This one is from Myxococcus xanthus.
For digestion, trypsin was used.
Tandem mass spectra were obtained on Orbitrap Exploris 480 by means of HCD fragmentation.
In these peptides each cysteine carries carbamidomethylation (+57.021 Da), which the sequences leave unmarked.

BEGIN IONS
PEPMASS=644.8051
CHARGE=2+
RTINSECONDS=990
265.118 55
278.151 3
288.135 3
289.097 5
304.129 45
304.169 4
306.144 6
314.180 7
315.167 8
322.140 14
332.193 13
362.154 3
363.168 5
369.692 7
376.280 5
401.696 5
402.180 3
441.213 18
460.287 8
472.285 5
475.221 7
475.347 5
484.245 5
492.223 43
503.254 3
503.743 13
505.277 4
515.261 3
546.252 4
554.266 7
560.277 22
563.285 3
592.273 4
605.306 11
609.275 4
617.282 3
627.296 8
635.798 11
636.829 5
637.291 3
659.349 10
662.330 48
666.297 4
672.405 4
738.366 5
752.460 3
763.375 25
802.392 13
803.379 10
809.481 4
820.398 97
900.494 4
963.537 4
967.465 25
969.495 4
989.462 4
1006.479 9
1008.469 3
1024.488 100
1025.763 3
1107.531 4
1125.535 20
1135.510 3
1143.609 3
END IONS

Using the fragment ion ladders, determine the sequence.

Precursor m/z 644.8051 at 2+ works out to 1287.596 Da neutral mass.

Start at 19.018 (water plus a proton) and follow the y series from the C-terminus:
y 332.193: +313.175 = a gap of unknown composition
y 492.223: +160.030 = C(+57.02)
y 605.306: +113.083 = L/I
y 662.330: +57.024 = G
y 763.375: +101.045 = T
y 820.398: +57.023 = G
y 967.465: +147.067 = F
y 1024.488: +57.023 = G
y 1125.535: +101.047 = T
Whole peptide (MH+) minus the last y ion: 163.07 = Y

b fragments, read from the N-terminus, starting with one proton (1.007):
b2 265.118: +264.111 = a gap, perhaps T + Y
b3 322.140: +57.022 = G

Sequence with mass gaps: YTGFGTGLC{313.175}. L is written for L/I.

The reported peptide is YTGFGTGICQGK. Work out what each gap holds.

313.175 Da is QGK, whose residues add up to 313.175.
Calculated mass 1287.592 Da; observed 1287.596 Da.

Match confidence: high, 99%
Explained peaks: 265.118: b2 | 288.135: int. TGF-H2O | 289.097: int. CQ | 304.129: b3-H2O | 306.144: int. TGF | 314.180: y3-H2O | 315.167: y3-NH3 | 322.140: b3 | 332.193: y3 | 363.168: int. TGFG | 401.696: y8-H2O^2 | 402.180: int. ICQ | 492.223: y4 | 503.743: y10-H2O^2 | 554.266: y11-H2O^2 | 605.306: y5 | 635.798: precursor-H2O^2 | 662.330: y6 | 763.375: y7 | 802.392: y8-H2O | 803.379: y8-NH3 | 820.398: y8 | 967.465: y9 | 1006.479: y10-H2O | 1024.488: y10 | 1107.531: y11-H2O | 1125.535: y11